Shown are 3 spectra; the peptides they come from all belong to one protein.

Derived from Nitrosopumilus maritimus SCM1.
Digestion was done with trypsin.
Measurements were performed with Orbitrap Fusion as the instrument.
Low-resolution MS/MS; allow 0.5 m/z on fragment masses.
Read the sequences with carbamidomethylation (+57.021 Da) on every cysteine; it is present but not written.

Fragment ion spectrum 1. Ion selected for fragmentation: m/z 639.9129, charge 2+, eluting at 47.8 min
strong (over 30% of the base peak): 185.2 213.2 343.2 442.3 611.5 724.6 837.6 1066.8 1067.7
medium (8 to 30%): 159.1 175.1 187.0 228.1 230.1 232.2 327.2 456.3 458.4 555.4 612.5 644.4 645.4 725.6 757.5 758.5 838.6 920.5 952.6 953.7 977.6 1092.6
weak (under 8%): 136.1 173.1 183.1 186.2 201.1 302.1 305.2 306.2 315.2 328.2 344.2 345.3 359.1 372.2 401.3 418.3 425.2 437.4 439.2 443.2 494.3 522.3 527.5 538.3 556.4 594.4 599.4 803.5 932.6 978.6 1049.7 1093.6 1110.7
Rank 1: VINDIIPIILR
ID confidence: firm, 99%
Peak labels: y1 175.1, a2 185.2, b2 213.2, b3 327.2, y3 401.3, b4-NH3 425.2, b4 442.3, b4 iso1 443.2, b5-NH3 538.3, b5 555.4, b5 iso1 556.4, y5-NH3 594.4, y5 611.5, y5 iso1 612.5, y6 724.6, y6 iso1 725.6, y7 837.6, y7 iso1 838.6, y8 952.6, y8 iso1 953.7, y9-NH3 1049.7, y9 1066.8, y9 iso1 1067.7

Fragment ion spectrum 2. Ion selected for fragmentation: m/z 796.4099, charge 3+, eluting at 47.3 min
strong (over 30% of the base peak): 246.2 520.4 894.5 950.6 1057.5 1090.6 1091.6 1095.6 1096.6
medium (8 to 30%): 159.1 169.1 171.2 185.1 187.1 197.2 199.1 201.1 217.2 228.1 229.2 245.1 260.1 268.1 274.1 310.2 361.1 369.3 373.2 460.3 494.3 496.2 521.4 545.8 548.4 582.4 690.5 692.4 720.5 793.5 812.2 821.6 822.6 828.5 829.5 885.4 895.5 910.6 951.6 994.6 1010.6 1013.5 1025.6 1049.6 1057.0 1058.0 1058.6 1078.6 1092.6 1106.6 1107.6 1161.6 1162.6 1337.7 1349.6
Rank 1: VVGINVMDPLGMAPVTTTMSPEK
ID confidence: firm, 99%
Peak labels: a2 171.2, y3++ 187.1, b2 199.1, a3 228.1, b4 369.3, y3 373.2, y4 460.3, y10++ 545.8, b11++ 548.4, b6 582.4, y6 692.4, y7 793.5, b8 828.5, b8 iso1 829.5, y8 894.5, y8 iso1 895.5, y20-H2O++ 1057.5, y10 1090.6, y10 iso1 1091.6, y11 1161.6, y11 iso1 1162.6, y13 1349.6

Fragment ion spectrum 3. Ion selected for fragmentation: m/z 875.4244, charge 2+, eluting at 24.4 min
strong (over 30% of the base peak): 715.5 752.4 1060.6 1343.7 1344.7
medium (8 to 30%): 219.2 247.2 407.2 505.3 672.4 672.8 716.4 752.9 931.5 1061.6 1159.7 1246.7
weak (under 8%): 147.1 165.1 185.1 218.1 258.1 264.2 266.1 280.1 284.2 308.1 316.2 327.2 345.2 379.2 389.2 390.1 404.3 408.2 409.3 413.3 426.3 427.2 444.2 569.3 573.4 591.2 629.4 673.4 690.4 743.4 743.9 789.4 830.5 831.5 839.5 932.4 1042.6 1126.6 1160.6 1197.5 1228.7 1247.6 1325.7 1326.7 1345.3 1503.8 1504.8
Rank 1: VFCPSVETDPITGEAK
ID confidence: firm, 99%
Peak labels: y1 147.1, y2 218.1, a2 219.2, b2 247.2, a3 379.2, b3-H2O 389.2, y4 404.3, b3 407.2, b3 iso1 408.2, y5 505.3, b5-H2O 573.4, b6-H2O 672.4, b6 690.4, y7 715.5, y7 iso1 716.4, y14-H2O++ 743.4, y14++ 752.4, y8 830.5, y8 iso1 831.5, y9 931.5, y9 iso1 932.4, y10-H2O 1042.6, y10 1060.6, y10 iso1 1061.6, y11 1159.7, y11 iso1 1160.6, y12 1246.7, y12 iso1 1247.6, y13-H2O 1325.7, y13 1343.7, y13 iso1 1344.7, y14 1503.8

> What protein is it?
Radical SAM domain protein (Nmar_0336, A9A448).

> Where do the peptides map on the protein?
VFCPSVETDPITGEAK (43-58), VVGINVMDPLGMAPVTTTMSPEK (99-121), VINDIIPIILR (453-463).

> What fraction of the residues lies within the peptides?
50 of the 526 residues, or 10%.